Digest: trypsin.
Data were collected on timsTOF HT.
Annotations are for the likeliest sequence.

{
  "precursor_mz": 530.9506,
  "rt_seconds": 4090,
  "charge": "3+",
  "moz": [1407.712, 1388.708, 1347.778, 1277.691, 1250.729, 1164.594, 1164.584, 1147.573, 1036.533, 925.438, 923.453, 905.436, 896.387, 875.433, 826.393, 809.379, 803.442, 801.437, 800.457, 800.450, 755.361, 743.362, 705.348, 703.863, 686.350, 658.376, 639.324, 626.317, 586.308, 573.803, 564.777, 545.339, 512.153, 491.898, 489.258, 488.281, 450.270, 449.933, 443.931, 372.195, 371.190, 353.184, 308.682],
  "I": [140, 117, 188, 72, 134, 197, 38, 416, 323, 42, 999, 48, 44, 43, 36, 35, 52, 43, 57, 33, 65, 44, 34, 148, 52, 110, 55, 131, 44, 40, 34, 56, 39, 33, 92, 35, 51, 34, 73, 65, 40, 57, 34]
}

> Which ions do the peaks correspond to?
489.258,y3 +WQR
626.317,y4 +H
755.361,y5 +E
826.393,y6 +A
923.453,y7 +P
1036.533,y8 +L
1164.594,y9 +Q
703.863,y11²⁺ +EI
905.436,y7-H2O
1147.573,y9-NH3
1388.708,y11-H2O
353.184,EIQ-H2O internal
371.190,EIQ internal

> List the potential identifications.
ALEIQLPAEHWQR
Estimated probability: 0.99

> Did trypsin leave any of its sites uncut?
It has none.

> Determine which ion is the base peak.
The ion y7 accounts for m/z 923.453: the last 7 residues (PAEHWQR), charge 1+.

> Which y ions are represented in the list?
y3, y4, y5, y6, y7, y8, y9 and y11.